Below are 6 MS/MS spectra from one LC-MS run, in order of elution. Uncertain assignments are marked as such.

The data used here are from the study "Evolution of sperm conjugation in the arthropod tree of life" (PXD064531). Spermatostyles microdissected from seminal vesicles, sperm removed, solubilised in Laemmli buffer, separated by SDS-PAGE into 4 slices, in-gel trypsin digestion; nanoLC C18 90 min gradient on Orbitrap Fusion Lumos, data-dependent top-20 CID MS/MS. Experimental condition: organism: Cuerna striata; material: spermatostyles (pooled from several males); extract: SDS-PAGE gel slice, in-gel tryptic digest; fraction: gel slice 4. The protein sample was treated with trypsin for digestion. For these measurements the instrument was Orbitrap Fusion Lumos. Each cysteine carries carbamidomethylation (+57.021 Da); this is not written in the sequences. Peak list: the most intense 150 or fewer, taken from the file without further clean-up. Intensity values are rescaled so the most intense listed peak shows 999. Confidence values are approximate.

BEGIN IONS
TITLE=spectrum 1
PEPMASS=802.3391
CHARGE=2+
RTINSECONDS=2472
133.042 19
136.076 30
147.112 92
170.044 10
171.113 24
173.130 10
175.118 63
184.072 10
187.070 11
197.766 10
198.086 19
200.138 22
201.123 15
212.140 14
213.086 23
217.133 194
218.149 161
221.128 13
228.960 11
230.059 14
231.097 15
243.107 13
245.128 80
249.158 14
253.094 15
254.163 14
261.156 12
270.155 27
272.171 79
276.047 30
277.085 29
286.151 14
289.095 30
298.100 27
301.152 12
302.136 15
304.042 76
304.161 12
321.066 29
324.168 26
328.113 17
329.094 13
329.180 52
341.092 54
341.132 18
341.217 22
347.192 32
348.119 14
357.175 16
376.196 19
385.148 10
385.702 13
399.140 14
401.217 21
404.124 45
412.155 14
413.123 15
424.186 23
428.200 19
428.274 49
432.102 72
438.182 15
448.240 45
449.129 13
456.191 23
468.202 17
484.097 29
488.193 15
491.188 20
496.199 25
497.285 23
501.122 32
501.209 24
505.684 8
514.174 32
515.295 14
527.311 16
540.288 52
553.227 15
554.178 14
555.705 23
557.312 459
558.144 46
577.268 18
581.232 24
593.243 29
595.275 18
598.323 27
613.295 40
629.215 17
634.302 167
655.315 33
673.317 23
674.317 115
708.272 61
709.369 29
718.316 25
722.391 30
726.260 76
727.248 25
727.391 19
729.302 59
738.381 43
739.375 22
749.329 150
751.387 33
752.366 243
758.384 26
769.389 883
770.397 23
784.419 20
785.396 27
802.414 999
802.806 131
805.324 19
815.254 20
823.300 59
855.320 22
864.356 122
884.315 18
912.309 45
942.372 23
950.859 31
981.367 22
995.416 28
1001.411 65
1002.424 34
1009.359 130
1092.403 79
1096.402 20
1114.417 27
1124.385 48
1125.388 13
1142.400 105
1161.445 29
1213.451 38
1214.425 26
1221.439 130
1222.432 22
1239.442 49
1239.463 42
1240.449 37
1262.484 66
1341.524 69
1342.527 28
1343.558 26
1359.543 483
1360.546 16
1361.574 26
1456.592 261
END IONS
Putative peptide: FPPTCHDN[+0.9840]GETEAK - firm, 99%
Modifications: deamidation on N8
Monoisotopic mass: 1602.6620 Da
Precursor mass error: +1.0 ppm
Matched intensity: 29%
Bonds covered: 12 of 13
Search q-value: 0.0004
Protein match: Uncharacterized protein (g.7418, A0A1B6GGH0)
Protein positions: 113-126
Order not fixed by the main ion series: G9-E10
Peak identities:
* 147.112 = y1 +K
* 218.149 = y2 +A
* 347.192 = y3 +E
* 448.240 = y4 +T
* 634.302 = y6 +GE
* 749.329 = y7 +N[+0.9840]
* 864.356 = y8 +D
* 1001.411 = y9 +H
* 501.209 = y9(2+)
* 1161.445 = y10 +C
* 1262.484 = y11 +T
* 1359.543 = y12 +P
* 1456.592 = y13 +P
* 245.128 = b2 +FP
* 200.138 = y2-H2O
* 201.123 = y2-NH3
* 329.180 = y3-H2O
* 1341.524 = y12-H2O
* 324.168 = b3-H2O
* 505.684 = b9-NH3(2+)
* 1239.463 = b11-H2O
* 217.133 = a2
* 302.136 = TEA internal
* 399.140 = TCH internal
* 413.123 = CHD internal
* 456.191 = PPTC internal
* 496.199 = PTCH internal
* 514.174 = TCHD internal
* 708.272 = PPTCHD internal
* 133.042 = imm C(cam)
* 1342.527 = y12-H2O iso1
* 1360.546 = y12 iso1

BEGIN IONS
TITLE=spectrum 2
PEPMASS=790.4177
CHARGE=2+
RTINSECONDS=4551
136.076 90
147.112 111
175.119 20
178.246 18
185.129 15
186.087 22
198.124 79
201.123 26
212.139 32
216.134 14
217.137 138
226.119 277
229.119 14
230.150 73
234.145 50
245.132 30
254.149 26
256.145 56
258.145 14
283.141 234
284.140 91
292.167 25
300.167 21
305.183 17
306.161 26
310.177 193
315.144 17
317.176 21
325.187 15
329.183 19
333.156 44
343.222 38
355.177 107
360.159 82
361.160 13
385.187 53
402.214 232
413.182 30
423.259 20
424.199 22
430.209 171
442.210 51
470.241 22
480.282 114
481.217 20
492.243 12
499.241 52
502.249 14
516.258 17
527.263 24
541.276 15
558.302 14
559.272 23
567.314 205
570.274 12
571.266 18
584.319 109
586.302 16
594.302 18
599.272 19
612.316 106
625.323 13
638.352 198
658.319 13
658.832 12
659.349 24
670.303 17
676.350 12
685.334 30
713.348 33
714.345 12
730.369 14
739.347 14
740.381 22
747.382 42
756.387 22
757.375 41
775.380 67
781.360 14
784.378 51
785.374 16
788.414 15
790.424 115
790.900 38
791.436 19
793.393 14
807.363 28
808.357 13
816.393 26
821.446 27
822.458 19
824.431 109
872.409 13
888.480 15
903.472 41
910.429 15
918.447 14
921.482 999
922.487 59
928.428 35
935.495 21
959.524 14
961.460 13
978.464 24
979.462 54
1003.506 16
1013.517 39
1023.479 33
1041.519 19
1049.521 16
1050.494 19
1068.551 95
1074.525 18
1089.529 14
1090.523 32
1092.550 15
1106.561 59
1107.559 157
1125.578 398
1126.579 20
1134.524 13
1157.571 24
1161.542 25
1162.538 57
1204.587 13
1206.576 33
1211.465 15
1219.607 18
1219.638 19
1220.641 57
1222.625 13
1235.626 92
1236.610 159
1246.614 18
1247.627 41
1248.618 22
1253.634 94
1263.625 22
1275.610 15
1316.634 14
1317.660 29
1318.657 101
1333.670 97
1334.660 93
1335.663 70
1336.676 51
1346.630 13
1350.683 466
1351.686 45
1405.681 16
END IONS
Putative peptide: TKPQGFPWASGLYK - fair, 75%
Peak identities:
* 147.112 = y1 +K
* 310.177 = y2 +Y
* 423.259 = y3 +L
* 480.282 = y4 +G
* 567.314 = y5 +S
* 638.352 = y6 +A
* 824.431 = y7 +W
* 921.482 = y8 +P
* 1068.551 = y9 +F
* 1125.578 = y10 +G
* 1253.634 = y11 +Q
* 1350.683 = y12 +P
* 230.150 = b2 +TK
* 659.349 = b6
* 1013.517 = b9 +PWA
* 1157.571 = b11 +SG
* 292.167 = y2-H2O
* 903.472 = y8-H2O
* 1107.559 = y10-H2O
* 1235.626 = y11-H2O
* 1236.610 = y11-NH3
* 1333.670 = y12-NH3
* 212.139 = b2-H2O
* 186.087 = QG internal
* 198.124 = PQ-CO internal
* 226.119 = PQ internal
* 256.145 = PW-CO internal
* 258.145 = SGL internal
* 283.141 = PQG internal
* 284.140 = PW internal
* 329.183 = ASGL internal
* 333.156 = QGF internal
* 355.177 = PWA internal
* 430.209 = PQGF internal
* 442.210 = PWAS internal
* 527.263 = PQGFP internal
* 612.316 = PWASGL internal
* 136.076 = imm Y
* 922.487 = y8 iso1
* 1126.579 = y10 iso1
* 1351.686 = y12 iso1

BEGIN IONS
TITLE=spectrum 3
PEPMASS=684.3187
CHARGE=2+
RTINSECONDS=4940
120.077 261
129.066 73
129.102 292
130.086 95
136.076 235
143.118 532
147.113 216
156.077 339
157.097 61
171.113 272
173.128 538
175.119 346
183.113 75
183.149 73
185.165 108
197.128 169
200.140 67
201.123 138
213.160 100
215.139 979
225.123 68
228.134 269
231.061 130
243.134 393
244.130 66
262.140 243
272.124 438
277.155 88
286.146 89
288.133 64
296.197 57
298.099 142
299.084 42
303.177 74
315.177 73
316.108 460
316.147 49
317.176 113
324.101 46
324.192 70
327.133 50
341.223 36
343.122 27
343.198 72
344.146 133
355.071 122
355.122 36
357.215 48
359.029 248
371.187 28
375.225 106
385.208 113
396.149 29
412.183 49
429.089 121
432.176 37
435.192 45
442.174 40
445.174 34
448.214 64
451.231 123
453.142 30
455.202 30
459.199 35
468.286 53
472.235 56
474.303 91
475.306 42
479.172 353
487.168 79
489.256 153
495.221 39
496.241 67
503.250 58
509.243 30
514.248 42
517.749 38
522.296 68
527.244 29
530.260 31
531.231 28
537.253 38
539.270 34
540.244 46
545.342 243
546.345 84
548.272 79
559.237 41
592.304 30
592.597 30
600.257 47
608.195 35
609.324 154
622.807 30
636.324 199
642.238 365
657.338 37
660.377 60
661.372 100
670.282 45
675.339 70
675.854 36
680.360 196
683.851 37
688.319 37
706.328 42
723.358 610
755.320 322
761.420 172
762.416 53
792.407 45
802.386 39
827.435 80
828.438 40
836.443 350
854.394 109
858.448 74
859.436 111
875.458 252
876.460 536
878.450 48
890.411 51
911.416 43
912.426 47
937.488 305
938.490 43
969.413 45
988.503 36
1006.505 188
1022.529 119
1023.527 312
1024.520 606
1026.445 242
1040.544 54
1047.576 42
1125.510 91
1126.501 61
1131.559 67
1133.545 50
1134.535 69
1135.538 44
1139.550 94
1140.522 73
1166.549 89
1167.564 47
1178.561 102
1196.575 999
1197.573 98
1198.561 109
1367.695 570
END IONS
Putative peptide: EIVGDVLYYCH - firm, 99%
Modifications: only the fixed ones
Monoisotopic mass: 1366.6227 Da
Precursor mass error: +0.1 ppm
Matched intensity: 24%
Bonds covered: 9 of 10
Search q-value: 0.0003
Protein match: Cystatin domain-containing protein (g.24087, A0A1B6F5A4)
Protein positions: 65-75
Cleavage: one end was not made by the enzyme
Order not fixed by the main ion series: E1-I2
Peak identities:
* 156.077 = y1 +H
* 316.108 = y2 +C
* 479.172 = y3 +Y
* 642.238 = y4 +Y
* 755.320 = y5 +L
* 854.394 = y6 +V
* 969.413 = y7 +D
* 1026.445 = y8 +G
* 1125.510 = y9 +V
* 243.134 = b2 +EI
* 514.248 = b5 +VGD
* 298.099 = y2-H2O
* 225.123 = b2-H2O
* 324.192 = b3-H2O
* 496.241 = b5-H2O
* 215.139 = a2
* 272.124 = VGD internal
* 385.208 = IVGD internal
* 487.168 = YYC internal
* 136.076 = imm Y

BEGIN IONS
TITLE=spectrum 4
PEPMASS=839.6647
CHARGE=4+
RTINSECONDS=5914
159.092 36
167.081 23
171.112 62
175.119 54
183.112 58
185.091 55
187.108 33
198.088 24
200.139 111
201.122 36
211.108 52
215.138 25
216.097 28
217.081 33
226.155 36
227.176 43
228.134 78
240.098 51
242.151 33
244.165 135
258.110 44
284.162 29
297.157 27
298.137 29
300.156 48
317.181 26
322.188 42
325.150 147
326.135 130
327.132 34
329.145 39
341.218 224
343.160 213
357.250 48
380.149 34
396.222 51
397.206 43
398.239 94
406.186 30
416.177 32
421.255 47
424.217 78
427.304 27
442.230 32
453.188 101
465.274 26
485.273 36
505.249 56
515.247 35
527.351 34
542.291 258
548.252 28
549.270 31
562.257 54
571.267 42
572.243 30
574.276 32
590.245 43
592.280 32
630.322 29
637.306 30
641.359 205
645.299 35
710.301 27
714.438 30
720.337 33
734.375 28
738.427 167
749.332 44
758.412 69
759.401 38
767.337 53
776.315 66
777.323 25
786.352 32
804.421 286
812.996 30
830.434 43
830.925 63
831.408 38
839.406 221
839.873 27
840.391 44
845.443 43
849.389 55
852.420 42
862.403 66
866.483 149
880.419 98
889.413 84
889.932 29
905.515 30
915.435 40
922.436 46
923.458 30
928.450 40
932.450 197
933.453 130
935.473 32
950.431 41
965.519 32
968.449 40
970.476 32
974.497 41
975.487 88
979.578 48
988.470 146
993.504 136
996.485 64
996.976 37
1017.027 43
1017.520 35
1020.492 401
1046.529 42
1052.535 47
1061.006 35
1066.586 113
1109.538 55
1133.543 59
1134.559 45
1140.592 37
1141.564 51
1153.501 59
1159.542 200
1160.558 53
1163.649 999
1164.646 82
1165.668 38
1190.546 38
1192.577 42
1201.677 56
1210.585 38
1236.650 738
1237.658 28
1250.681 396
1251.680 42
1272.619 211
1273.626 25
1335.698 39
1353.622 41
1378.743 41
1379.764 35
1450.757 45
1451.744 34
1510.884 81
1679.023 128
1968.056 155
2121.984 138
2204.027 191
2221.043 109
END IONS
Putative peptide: EWHHWLVGNIPGHNVSAGETLSEYVGSGPPK at M+1 - firm, 99%
Modifications: none
Monoisotopic mass: 3353.6218 Da
Matched intensity: 32%
Bonds covered: 18 of 30
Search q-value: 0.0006
Order not fixed by the main ion series: E1-H3, G8-N9, P11-S16, A17-G18, T20-L21, S22-E23, P30-K31
Peak identities:
* 244.165 = y2 +PK
* 341.218 = y3 +P
* 171.112 = y3(2+)
* 398.239 = y4 +G
* 485.273 = y5 +S
* 542.291 = y6 +G
* 641.359 = y7 +V
* 804.421 = y8 +Y
* 1020.492 = y10 +SE
* 453.188 = b3 +EWH
* 590.245 = b4 +H
* 776.315 = b5 +W
* 889.413 = b6 +L
* 988.470 = b7 +V
* 1159.542 = b9 +GN
* 1272.619 = b10 +I
* 932.450 = b16(2+)
* 996.485 = b18(2+) +AG
* 1061.006 = b19(2+) +E
* 226.155 = y2-H2O
* 572.243 = b4-H2O
* 970.476 = b7-H2O
* 571.267 = b9-H2O(2+)
* 880.419 = b15-NH3(2+)
* 923.458 = b16-H2O(2+)
* 2204.027 = b20-H2O
* 839.406 = prec(4+)
* 198.088 = SAG-H2O internal
* 216.097 = SAG internal
* 240.098 = AGE-H2O internal
* 258.110 = AGE internal
* 505.249 = PGHNV internal
* 592.280 = PGHNVS internal
* 159.092 = imm W
* 777.323 = b5 iso1
* 1273.626 = b10 iso1

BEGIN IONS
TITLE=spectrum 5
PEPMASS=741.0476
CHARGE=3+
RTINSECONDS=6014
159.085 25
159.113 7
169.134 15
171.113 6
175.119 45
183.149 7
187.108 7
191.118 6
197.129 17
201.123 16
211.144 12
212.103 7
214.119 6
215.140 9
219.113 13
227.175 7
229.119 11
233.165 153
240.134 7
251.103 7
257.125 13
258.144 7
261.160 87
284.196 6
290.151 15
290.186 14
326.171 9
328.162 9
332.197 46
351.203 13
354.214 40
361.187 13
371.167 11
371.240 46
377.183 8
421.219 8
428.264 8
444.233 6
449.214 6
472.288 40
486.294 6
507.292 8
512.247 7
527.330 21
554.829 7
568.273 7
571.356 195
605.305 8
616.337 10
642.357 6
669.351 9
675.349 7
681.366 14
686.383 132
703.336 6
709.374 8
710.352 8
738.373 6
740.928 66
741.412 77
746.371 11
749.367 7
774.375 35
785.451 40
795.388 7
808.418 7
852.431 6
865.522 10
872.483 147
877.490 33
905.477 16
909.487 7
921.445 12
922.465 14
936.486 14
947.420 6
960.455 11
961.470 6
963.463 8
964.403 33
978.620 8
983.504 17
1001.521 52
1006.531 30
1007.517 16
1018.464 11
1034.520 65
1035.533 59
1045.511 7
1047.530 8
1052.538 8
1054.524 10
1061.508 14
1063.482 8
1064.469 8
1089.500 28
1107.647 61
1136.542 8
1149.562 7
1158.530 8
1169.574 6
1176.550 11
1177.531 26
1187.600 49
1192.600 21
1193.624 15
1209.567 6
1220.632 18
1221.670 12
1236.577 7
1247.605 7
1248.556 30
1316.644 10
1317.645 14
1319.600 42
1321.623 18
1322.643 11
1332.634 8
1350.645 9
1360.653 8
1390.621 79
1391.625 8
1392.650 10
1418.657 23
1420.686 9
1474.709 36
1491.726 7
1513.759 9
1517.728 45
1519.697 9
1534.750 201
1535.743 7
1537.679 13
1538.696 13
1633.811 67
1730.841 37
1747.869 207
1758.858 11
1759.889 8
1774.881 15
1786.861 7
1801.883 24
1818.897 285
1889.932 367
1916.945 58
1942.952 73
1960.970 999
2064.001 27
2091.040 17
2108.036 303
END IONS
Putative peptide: IFAAANVPVEWESVDVTPVR + a sodium ion in place of a proton (+21.982 Da) (site open) - good, 90%
Protein match: isocitrate dehydrogenase (NAD(+)) (g.35373, A0A1B6EX06)
Protein positions: 59-78
Peak identities:
* 175.119 = y1 +R
* 371.240 = y3 +PV
* 472.288 = y4 +T
* 571.356 = y5 +V
* 686.383 = y6 +D
* 785.451 = y7 +V
* 872.483 = y8 +S
* 1001.521 = y9 +E
* 1187.600 = y10 +W
* 1534.750 = y13 +PVE[+21.9819]
* 1633.811 = y14 +V
* 1747.869 = y15 +N
* 1818.897 = y16 +A
* 1889.932 = y17 +A
* 1960.970 = y18 +A
* 2108.036 = y19 +F
* 1054.524 = y19(2+)
* 261.160 = b2 +IF
* 332.197 = b3 +A
* 1034.520 = b10
* 354.214 = y3-NH3
* 669.351 = y6-NH3
* 710.352 = y12-H2O(2+)
* 1730.841 = y15-NH3
* 1801.883 = y16-NH3
* 1942.952 = y18-H2O
* 1045.511 = y19-H2O(2+)
* 1332.634 = b12-NH3
* 1517.728 = b14-H2O
* 233.165 = a2
* 1006.531 = a10
* 159.113 = SV-CO internal
* 169.134 = VP-CO internal
* 187.108 = SV internal
* 191.118 = FA-CO internal
* 197.129 = VP internal
* 201.123 = VT internal
* 214.119 = NV internal
* 219.113 = FA internal
* 257.125 = AAN internal
* 290.151 = FAA internal
* 328.162 = AAAN internal
* 361.187 = FAAA internal
* 1535.743 = y13 iso1

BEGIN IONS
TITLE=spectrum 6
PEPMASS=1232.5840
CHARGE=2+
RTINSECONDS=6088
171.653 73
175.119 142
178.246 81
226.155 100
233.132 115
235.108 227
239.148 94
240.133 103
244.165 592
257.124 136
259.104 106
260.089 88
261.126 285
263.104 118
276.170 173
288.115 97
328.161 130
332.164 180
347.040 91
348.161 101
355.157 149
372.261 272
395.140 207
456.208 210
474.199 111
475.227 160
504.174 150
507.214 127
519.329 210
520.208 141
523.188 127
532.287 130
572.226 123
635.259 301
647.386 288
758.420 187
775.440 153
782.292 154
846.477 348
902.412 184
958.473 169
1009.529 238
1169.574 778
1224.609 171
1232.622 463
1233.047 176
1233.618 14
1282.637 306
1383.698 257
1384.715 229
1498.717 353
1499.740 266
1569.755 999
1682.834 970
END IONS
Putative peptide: DFN[+0.9840]GSLM[+15.9949]LADTLCYAQQFKPK - good, 90%
Modifications: deamidation on N3 and oxidation on M7
Monoisotopic mass: 2463.1450 Da
Precursor mass error: +3.4 ppm
Matched intensity: 71%
Bonds covered: 15 of 20
Protein match: Cytosol aminopeptidase (g.22067, A0A1B6F8M8)
Protein positions: 384-404
Order not fixed by the main ion series: D1-F2, N3-L6, P20-K21
Peak identities:
* 244.165 = y2 +PK
* 372.261 = y3 +K
* 519.329 = y4 +F
* 647.386 = y5 +Q
* 775.440 = y6 +Q
* 846.477 = y7 +A
* 1009.529 = y8 +Y
* 1169.574 = y9 +C
* 1282.637 = y10 +L
* 1383.698 = y11 +T
* 1498.717 = y12 +D
* 1569.755 = y13 +A
* 1682.834 = y14 +L
* 263.104 = b2 +DF
* 635.259 = b6
* 782.292 = b7 +M[+15.9949]
* 226.155 = y2-H2O
* 758.420 = y6-NH3
* 504.174 = b5-H2O
* 902.412 = b9-CH4SO
* 235.108 = a2
* 233.132 = LM[+15.9949]-CO internal
* 257.124 = QQ internal
* 261.126 = LM[+15.9949] internal
* 276.170 = FK internal
* 288.115 = ADT internal
* 328.161 = AQQ internal
* 332.164 = M[+15.9949]LA internal
* 475.227 = AQQF internal
* 532.287 = QQFK internal